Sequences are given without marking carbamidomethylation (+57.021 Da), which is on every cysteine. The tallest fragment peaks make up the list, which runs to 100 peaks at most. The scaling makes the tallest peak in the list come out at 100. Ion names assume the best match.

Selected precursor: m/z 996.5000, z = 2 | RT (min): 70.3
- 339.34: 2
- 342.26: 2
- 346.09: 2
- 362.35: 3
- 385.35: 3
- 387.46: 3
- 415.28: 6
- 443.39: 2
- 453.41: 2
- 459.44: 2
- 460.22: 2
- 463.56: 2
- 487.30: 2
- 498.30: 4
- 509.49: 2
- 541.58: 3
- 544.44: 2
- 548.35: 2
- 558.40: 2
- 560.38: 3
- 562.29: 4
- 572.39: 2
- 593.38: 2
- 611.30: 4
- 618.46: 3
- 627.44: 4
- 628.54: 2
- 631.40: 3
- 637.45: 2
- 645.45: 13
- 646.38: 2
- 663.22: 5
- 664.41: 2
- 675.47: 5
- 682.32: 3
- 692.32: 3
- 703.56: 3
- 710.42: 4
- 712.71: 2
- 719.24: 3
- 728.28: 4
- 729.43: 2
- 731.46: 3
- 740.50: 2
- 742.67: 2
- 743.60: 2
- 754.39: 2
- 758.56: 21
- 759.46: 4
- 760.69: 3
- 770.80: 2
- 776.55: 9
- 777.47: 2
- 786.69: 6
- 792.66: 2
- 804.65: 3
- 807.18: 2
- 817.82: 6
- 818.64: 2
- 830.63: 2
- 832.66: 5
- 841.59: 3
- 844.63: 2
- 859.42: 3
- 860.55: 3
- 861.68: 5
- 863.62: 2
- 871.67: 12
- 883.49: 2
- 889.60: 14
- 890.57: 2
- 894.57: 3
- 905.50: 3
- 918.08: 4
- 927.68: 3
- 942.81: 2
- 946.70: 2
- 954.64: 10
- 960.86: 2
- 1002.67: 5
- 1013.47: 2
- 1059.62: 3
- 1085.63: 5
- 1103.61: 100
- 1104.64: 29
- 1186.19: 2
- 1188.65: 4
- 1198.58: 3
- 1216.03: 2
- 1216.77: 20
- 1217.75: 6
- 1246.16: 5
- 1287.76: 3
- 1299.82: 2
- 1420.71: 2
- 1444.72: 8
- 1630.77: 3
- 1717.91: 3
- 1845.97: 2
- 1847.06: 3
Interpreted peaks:
m/z 362.35: b3
m/z 453.41: y8 2+
m/z 560.38: y5
m/z 645.45: b5-H2O
m/z 646.38: b5-H2O M+1
m/z 675.47: y6
m/z 758.56: b6-H2O
m/z 759.46: b6-H2O M+1
m/z 776.55: b6
m/z 777.47: b6 M+1
m/z 804.65: y7
m/z 861.68: a7
m/z 871.67: b7-H2O
m/z 889.60: b7
m/z 890.57: b7 M+1
m/z 905.50: y8
m/z 1002.67: y9
m/z 1085.63: y10-H2O
m/z 1103.61: y10
m/z 1104.64: y10 M+1
m/z 1188.65: b10
m/z 1216.77: y11
m/z 1217.75: y11 M+1
m/z 1299.82: b11-H2O
m/z 1444.72: y13
m/z 1630.77: y14
m/z 1717.91: b15
m/z 1845.97: b16
m/z 1847.06: b16 M+1
What it could be:
* TFIWDLITPTEDGEVQK: 99%
Modifications: none
Elemental formula: C91H138N20O30
Monoisotopic mass: 1990.9888 Da
Precursor mass error: -1.7 ppm
Cleavages seen: 11 of 16
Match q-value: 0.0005
Protein: Kismet, isoform C (kis, B7Z002)
Organism: Drosophila melanogaster

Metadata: The sample derives from Drosophila melanogaster. Sample details: strain: S2; material: cells, immunoprecipitated gel band. Cleaved with trypsin. Fragmentation: CID; instrument: LTQ Orbitrap Elite. Fragment m/z values are accurate only to about 0.5.